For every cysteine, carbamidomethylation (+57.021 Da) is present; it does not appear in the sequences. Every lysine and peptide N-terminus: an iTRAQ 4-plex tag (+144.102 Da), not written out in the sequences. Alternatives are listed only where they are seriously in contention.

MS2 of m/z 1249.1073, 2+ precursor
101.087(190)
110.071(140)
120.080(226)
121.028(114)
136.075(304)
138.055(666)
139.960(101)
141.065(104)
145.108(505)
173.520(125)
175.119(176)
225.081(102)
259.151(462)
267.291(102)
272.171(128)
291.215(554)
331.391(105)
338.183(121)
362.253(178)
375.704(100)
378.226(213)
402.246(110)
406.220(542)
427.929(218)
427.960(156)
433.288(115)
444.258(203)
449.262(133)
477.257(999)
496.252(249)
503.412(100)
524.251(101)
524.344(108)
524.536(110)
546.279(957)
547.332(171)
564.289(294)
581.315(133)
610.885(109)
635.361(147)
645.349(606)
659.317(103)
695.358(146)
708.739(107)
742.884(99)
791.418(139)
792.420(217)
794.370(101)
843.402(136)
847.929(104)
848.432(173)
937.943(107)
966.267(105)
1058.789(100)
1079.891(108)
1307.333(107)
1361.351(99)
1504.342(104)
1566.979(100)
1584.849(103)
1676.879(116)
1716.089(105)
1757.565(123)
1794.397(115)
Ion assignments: immonium F 120.08, immonium Y 136.08, cleaved tag 145.11, y1 175.12, b1 259.15, y2 338.18, a2 378.23, b2 406.22, a3 449.26, b3 477.26, y4 496.25, b4-H2O 546.28, b4 564.29, b5-H2O 645.35, y5 659.32, b6 791.42, y7 843.40, b7 848.43
Assignment: NFASVQGVSLESGSFPSYSAYR
Confidence in the match: 0.99
Monoisotopic mass: 2496.2043 Da; Intensity explained: 49%; Cleavages seen: 11 of 21; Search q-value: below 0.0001; Protein: Collagen alpha-1(XII) chain (COL12A1, Q99715); Position in protein: 2533-2554; Measured neutral mass: 2496.200 Da

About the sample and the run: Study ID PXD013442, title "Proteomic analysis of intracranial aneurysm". The sample is from Homo sapiens. The sample: material: brain vessel tissue; groups in itraq mix: control and three intracranial aneurysm subgroups (pooled). The proteins underwent trypsin digestion. Recorded with HCD fragmentation (instrument: LTQ Orbitrap).